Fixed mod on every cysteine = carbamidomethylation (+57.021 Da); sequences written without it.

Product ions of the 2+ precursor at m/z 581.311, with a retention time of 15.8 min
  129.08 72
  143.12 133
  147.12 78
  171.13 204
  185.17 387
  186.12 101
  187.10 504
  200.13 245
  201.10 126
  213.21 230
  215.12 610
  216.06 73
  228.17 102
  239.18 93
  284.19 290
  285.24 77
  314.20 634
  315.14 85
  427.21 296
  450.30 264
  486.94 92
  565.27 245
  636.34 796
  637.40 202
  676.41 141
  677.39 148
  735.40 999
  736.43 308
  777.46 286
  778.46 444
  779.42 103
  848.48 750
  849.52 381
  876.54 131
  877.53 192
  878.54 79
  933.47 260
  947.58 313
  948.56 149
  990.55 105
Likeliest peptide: DVVLVADSTSR
Probability correct: 99%
Modifications: none
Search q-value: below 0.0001
Protein match: A-type ATP synthase subunit A (atpA, A9A2R0)
Species: Nitrosopumilus maritimus
Neutral mass: 1160.607 Da
Marked peaks:
  129.08 72 = ?
  143.12 133 = ?
  147.12 78 = ?
  171.13 204 = ?
  185.17 387 = ?
  186.12 101 = ?
  187.10 504 = a2
  200.13 245 = ?
  201.10 126 = ?
  213.21 230 = ?
  215.12 610 = b2
  216.06 73 = ?
  228.17 102 = ?
  239.18 93 = ?
  284.19 290 = ?
  285.24 77 = ?
  314.20 634 = b3
  315.14 85 = ?
  427.21 296 = b4
  450.30 264 = y4
  486.94 92 = ?
  565.27 245 = y5
  636.34 796 = y6
  637.40 202 = y6 isotope
  676.41 141 = ?
  677.39 148 = ?
  735.40 999 = y7
  736.43 308 = y7 isotope
  777.46 286 = ?
  778.46 444 = ?
  779.42 103 = ?
  848.48 750 = y8
  849.52 381 = y8 isotope
  876.54 131 = ?
  877.53 192 = ?
  878.54 79 = ?
  933.47 260 = ?
  947.58 313 = y9
  948.56 149 = y9 isotope
  990.55 105 = ?

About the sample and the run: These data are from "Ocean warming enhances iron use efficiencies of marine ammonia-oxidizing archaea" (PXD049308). The sample was taken from Nitrosopumilus maritimus SCM1. Conditions of this sample: strain: SCM1; material: whole cells; medium: trace metal clean medium with 1 mM ammonia. Cleavage enzyme: trypsin. Tandem mass spectra were obtained on Orbitrap Fusion. MS2 resolution: low (0.5 m/z tolerance).